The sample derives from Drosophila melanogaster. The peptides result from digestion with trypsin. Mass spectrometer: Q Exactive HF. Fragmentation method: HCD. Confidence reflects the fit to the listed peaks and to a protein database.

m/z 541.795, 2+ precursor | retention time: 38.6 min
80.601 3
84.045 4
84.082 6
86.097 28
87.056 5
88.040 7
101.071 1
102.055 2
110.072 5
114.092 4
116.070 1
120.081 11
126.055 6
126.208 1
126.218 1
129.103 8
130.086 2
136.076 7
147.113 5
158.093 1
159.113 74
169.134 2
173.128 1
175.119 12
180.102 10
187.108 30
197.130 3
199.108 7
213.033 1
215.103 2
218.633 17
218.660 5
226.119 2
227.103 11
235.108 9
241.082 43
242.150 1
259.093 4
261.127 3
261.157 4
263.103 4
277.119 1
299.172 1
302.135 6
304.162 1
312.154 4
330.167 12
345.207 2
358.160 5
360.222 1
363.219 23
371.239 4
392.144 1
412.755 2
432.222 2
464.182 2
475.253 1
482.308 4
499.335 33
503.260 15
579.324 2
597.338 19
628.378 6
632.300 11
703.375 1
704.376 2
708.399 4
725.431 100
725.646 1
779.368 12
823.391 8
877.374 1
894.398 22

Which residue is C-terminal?
Lysine (K).

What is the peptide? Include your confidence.
[Acetyl]-TDVPEPVRK
Match probability: 99%
Competing matches: none

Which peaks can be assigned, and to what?
y1+ at 147.11, y4+ at 499.34, y5+ at 628.38, y6+ at 725.43, y6++ at 363.22, y7++ at 412.76, b2+ at 259.09, b3+ at 358.16, y1-H2O+ at 129.10, y1-NH3+ at 130.09, y4-NH3+ at 482.31, y6-NH3+ at 708.40, b2-H2O+ at 241.08, a1+ at 116.07, a3+ at 330.17, DVP internal at 312.15, PEPVR internal at 579.32, immonium E-H2O at 84.05, immonium K-NH3 at 84.08, immonium D at 88.04, immonium E at 102.06
Likely co-fragmented peptide: SVDFEAQER/2 at m/z 540.75, with y1+ at 175.12, b2+ at 187.11, b3+ at 302.14, y2+ at 304.16, y3+ at 432.22, y4+ at 503.26, y5+ at 632.30, y6+ at 779.37, y7+ at 894.40